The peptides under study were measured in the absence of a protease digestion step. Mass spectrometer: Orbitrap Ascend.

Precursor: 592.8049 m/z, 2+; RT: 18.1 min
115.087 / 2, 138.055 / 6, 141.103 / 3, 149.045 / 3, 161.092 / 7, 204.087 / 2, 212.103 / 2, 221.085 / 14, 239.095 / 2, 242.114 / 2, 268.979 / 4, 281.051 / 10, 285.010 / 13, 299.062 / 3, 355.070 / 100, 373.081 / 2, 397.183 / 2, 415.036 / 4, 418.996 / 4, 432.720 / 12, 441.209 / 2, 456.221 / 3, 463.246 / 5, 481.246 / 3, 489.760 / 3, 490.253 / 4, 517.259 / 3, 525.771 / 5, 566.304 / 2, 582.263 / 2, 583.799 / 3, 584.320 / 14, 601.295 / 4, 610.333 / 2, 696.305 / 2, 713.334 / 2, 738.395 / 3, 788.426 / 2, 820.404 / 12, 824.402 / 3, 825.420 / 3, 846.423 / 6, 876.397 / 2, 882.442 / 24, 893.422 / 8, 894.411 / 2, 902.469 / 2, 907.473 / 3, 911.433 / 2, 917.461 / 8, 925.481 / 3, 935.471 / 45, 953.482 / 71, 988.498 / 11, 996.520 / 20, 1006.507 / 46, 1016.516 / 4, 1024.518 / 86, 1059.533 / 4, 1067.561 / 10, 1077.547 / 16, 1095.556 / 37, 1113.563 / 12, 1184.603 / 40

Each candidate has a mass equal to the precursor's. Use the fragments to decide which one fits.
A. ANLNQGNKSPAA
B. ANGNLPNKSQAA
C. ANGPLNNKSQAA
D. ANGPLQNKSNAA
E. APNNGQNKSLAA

E: APNNGQNKSLAA.

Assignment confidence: 0.99
Assignments: [(141.103, "a2"), (161.092, "y2"), (397.183, "b4"), (456.221, "b9++"), (582.263, "b6"), (583.799, "precursor-H2O++"), (696.305, "b7"), (788.426, "y8"), (824.402, "b8"), (893.422, "b9-H2O"), (894.411, "b9-NH3"), (902.469, "y9"), (911.433, "b9"), (996.520, "a10"), (1006.507, "b10-H2O"), (1016.516, "y10"), (1024.518, "b10"), (1067.561, "a11"), (1077.547, "b11-H2O"), (1095.556, "b11"), (1113.563, "y11"), (1184.603, "precursor")]